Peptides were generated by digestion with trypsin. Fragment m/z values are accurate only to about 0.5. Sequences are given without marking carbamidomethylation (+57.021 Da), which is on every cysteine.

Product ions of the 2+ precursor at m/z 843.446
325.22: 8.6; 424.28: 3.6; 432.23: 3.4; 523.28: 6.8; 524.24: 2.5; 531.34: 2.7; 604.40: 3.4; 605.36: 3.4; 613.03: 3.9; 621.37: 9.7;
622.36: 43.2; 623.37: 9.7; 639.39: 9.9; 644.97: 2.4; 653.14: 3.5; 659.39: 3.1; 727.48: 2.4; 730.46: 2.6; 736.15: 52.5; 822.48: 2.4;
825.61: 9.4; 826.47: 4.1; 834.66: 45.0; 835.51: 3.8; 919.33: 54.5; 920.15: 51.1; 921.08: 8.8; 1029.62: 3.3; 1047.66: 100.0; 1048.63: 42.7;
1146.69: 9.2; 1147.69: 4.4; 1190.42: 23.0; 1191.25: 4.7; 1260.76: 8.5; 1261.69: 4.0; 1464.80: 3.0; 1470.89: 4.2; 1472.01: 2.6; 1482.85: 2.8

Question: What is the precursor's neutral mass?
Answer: Neutral mass = 2 × (m/z − 1.00728) = 1684.877 Da.

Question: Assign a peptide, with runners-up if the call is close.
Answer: QSPINVPQYQVLDGK
ID confidence: 0.99
Close rivals: none found

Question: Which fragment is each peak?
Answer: y4 = 432.23, y5 = 531.34, y6 = 659.39, y7 = 822.48, y9 = 1047.66, y10 = 1146.69, y11 = 1260.76, y13 = 1470.89, y13++ = 736.15, b6 = 639.39, b13 = 1482.85, y9-H2O = 1029.62, b5-NH3 = 523.28, b6-H2O = 621.37, b6-NH3 = 622.36, b13-H2O = 1464.80, precursor-H2O++ = 834.66, b5-NH3 iso1 = 524.24, b6-NH3 iso1 = 623.37, y9 iso1 = 1048.63, y10 iso1 = 1147.69, y11 iso1 = 1261.69, y13 iso1 = 1472.01

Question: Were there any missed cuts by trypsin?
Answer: It has none.

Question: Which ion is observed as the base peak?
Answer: The ion observed at m/z 1047.66 is y9. It represents the last 9 residues (PQYQVLDGK), charge 1+.